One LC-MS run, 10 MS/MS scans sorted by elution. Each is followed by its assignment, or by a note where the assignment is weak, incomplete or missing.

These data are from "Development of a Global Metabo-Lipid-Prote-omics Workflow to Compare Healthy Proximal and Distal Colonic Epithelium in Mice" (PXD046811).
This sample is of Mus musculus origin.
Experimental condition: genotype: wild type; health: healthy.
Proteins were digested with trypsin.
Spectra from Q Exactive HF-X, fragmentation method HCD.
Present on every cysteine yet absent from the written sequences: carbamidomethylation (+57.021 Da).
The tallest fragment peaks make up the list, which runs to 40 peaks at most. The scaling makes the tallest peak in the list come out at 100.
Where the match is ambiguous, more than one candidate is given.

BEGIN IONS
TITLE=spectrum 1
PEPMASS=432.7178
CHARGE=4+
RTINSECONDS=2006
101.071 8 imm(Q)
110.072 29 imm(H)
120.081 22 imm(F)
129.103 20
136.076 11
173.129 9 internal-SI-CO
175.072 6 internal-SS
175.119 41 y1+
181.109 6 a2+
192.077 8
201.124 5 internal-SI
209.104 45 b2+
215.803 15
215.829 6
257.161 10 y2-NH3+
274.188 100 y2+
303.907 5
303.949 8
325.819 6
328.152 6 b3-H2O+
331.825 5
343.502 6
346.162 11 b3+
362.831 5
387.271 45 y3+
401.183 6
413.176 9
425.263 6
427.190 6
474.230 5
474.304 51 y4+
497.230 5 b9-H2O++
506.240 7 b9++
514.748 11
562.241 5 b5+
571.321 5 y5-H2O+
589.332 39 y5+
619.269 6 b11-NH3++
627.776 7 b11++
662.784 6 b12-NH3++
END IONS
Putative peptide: AHHTDKFSSQDSIVR, almost certain
Cleavages seen: 9 of 14; Protein match: Protein-glutamine gamma-glutamyltransferase E (Tgm3, Q08189)

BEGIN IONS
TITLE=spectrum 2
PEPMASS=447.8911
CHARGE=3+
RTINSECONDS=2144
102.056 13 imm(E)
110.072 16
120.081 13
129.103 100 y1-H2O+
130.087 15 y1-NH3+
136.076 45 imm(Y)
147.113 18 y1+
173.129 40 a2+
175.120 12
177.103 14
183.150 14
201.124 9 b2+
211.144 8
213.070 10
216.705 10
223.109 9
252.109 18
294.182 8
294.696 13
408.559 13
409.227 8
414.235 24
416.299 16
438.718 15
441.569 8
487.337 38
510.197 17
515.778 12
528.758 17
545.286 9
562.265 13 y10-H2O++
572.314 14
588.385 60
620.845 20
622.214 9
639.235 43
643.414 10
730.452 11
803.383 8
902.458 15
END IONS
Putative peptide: SLEAASEKYSEK, about even

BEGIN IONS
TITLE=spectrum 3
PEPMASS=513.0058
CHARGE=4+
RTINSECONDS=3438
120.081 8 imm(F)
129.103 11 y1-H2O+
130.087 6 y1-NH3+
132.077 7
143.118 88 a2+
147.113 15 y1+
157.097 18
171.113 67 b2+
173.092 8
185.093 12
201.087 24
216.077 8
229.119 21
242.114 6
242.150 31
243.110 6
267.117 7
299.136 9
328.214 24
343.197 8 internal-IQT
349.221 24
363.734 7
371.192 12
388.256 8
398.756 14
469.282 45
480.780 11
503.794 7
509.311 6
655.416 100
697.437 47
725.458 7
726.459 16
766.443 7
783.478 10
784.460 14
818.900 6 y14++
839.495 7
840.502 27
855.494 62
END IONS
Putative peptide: AVNQPCAPDHFIQTVSHK, about even
Looks chimeric with: SPGGPGPLTLK/2 at m/z 512.30, with b2+ 185.093, b3+ 242.114, b4+ 299.136, y7+ 725.458, y9+ 839.495

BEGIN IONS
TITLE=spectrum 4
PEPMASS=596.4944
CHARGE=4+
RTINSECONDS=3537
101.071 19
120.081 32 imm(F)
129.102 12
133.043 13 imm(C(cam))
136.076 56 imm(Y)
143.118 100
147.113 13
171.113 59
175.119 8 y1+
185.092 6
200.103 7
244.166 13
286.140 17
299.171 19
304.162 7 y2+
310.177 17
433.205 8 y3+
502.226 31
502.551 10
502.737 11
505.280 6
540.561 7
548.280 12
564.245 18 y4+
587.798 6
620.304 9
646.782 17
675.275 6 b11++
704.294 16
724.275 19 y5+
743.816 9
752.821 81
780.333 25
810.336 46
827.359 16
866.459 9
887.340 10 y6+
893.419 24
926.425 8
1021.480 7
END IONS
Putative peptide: VNHKEEDSCSYFYCMEER, highly likely
Cleavages seen: 7 of 17; Protein match: Murinoglobulin-1 (Mug1, P28665)
Looks chimeric with: VAQLCDFNPK/2 at m/z 596.30, with y1+ 147.113, b2+ 171.113, y2+ 244.166, b3+ 299.171, y4+ 505.280, y5+ 620.304, y6+ 780.333, y7+ 893.419, y8+ 1021.480

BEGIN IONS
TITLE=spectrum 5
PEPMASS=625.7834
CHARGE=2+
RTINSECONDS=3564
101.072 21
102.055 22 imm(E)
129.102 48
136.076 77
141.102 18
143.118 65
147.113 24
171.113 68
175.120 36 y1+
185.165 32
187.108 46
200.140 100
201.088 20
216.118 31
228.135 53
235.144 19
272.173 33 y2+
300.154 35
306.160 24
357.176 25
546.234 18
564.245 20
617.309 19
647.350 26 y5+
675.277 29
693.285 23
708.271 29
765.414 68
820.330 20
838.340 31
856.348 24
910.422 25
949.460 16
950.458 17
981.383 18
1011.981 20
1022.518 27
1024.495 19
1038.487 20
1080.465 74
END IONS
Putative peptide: CDDNVEFVPR, more likely than not / GVISWGSGCGDR, less likely
More than one sequence is compatible with the scan.

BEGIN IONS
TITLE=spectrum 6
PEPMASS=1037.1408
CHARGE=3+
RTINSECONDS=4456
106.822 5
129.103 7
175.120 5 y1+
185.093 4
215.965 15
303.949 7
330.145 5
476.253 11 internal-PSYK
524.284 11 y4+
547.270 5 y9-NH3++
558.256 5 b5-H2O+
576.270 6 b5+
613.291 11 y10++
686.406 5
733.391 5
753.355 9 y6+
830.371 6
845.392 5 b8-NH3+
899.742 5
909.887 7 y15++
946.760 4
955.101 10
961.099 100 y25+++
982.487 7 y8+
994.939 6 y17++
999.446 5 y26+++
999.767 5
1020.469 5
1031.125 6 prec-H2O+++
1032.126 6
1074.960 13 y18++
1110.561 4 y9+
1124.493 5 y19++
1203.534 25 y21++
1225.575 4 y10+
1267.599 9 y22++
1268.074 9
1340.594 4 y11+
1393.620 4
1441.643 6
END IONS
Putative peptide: LDPSYKGTVCGLCGNFDDQTKNDFTTR, almost certain
Cleavages seen: 15 of 26; Protein match: Mucin-2 (Muc2, Q80Z19)

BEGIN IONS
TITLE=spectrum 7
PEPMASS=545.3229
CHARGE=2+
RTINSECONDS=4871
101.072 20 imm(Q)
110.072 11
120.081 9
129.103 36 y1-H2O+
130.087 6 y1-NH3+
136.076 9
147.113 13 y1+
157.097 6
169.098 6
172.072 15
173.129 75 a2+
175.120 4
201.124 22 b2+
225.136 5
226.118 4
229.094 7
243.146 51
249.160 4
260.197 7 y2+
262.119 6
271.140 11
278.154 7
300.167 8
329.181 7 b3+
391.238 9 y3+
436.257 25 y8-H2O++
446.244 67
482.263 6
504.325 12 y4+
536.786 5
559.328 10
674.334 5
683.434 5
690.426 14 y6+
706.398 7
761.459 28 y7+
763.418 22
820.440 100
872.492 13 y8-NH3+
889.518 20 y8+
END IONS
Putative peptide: SLQASVLMIK, almost certain
Cleavages seen: 7 of 9; Protein match: Serine hydrolase-like protein (Serhl, Q9EPB5)

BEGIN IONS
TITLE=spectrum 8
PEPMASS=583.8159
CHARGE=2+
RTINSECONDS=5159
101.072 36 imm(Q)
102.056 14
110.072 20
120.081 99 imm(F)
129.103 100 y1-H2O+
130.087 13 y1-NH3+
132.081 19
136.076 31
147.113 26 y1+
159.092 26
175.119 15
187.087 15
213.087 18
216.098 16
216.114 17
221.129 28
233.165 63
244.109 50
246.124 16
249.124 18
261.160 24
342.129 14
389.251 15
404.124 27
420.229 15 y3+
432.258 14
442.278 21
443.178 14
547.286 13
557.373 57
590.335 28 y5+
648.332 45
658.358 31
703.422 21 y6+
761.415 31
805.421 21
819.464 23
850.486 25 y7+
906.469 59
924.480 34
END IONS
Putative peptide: TSQFLGICIK, highly likely
Cleavages seen: 5 of 9; Protein match: Large ribosomal subunit protein bL19m (Mrpl19, Q9D338)

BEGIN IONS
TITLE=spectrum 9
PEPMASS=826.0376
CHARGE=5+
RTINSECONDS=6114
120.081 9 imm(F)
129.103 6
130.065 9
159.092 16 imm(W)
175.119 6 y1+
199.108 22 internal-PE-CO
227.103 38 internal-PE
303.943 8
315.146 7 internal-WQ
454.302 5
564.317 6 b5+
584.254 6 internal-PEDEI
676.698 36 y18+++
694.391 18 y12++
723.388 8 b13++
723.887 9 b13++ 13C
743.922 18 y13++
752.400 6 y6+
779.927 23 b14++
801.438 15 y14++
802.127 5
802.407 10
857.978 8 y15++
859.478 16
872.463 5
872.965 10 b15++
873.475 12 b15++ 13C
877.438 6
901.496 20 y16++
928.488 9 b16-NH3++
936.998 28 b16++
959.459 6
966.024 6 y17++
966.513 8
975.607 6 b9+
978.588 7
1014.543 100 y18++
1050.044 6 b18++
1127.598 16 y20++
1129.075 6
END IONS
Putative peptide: EILHAIGKIPEDEIWQPEPESLDVPARPITSTFLER, highly likely
Cleavages seen: 15 of 35; Protein match: Amine oxidase [flavin-containing] B (Maob, Q8BW75)

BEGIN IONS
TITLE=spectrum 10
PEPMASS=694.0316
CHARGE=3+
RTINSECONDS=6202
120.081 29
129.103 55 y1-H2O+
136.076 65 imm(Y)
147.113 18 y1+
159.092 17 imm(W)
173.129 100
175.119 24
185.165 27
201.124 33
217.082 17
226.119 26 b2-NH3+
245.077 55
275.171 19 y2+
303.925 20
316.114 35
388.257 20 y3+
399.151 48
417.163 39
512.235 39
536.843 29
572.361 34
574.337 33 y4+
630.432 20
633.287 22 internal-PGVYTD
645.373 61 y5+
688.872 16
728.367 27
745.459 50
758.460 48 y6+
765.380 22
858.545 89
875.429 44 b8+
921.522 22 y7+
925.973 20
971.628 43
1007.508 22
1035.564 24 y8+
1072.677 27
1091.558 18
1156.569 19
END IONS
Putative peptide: NKPGVYTDVANYLAWIQK, almost certain
Cleavages seen: 9 of 17; Protein match: Coagulation factor XII (F12, Q80YC5)